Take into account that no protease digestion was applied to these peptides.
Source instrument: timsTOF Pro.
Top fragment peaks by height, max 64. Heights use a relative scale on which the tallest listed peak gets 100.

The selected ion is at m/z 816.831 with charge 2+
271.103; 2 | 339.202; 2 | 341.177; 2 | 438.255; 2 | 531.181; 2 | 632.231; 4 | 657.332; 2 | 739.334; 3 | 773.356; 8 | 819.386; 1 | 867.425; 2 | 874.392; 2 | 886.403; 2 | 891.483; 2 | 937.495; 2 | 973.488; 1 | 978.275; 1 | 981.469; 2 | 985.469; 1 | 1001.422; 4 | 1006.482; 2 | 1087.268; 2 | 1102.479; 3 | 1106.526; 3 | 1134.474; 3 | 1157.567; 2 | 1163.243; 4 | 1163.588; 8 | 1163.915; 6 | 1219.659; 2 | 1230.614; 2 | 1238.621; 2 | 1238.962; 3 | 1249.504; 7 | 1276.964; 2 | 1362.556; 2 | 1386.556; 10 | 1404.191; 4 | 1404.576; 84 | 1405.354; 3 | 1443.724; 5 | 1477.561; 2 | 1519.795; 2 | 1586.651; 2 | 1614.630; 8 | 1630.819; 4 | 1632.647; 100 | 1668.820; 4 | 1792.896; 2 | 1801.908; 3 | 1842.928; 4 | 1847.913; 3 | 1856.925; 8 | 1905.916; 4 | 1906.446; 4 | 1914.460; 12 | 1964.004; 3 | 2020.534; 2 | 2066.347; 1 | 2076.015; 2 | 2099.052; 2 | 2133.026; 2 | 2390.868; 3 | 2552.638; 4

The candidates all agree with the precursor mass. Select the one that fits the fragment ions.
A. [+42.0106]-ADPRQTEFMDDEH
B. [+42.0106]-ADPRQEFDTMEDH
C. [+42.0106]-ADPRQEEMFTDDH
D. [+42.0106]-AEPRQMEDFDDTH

B, peptide [+42.0106]-ADPRQEFDTMEDH. How many b and y ions does each candidate match? 2 for A, 10 for B, 5 for C and 1 for D.

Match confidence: 0.99
Ion assignments: 271.103 [y2]; 531.181 [y4]; 632.231 [y5]; 739.334 [b6]; 773.356 [int. PRQEFD]; 886.403 [b7]; 1001.422 [b8]; 1102.479 [b9]; 1362.556 [b11]; 1386.556 [y11-H2O]; 1404.576 [y11]; 1477.561 [b12]; 1632.647 [precursor]